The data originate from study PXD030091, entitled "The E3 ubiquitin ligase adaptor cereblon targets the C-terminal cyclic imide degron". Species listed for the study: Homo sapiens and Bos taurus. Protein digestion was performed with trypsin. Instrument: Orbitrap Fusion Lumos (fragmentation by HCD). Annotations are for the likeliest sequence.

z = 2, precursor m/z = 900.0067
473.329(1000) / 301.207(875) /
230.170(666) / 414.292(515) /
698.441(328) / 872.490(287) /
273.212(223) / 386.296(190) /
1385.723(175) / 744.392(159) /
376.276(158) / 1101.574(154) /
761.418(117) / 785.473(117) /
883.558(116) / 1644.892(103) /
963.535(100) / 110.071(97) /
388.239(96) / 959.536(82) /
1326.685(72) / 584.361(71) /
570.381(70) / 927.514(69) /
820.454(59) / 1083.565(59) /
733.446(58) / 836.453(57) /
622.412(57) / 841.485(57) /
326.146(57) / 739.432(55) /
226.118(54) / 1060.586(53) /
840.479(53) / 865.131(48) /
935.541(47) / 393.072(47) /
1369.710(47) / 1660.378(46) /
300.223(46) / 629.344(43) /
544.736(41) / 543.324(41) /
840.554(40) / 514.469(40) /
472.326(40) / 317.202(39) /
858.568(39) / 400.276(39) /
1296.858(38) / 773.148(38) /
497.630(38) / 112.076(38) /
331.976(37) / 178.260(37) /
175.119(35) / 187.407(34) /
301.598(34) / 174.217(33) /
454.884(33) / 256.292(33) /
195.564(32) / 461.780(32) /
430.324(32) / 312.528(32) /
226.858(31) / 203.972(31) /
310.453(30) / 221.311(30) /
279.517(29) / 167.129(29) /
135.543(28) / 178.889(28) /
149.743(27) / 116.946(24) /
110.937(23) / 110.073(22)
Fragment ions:
376.276 y1 +K(tmt)
473.329 y2 +P
698.441 y4 +PQ
785.473 y5 +S
959.536 y7 +SS
1060.586 y8 +T
1385.723 y11 +PNN
301.207 b1 +(tmt)-A
414.292 b2 +L
739.432 b5 +PNN
840.479 b6 +T
927.514 b7 +S
1101.574 b9 +SS
1326.685 b11 +PQ
584.361 y3-NH3
1083.565 b9-H2O
273.212 a1
386.296 a2
226.118 internal PQ
326.146 internal PNN
230.170 intact tag
Candidate sequences: {"(tmt)-ALPNNTSSSPQPK(tmt)": "high, 99%"}
Mass error: -0.1 ppm; Explained intensity: 63%; Backbone bonds with an ion: 9 of 12; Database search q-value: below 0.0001; Source protein: Cellular tumor antigen p53 (TP53, P04637); Location: 307-319; Species: Homo sapiens; Measured neutral mass: 1797.999 Da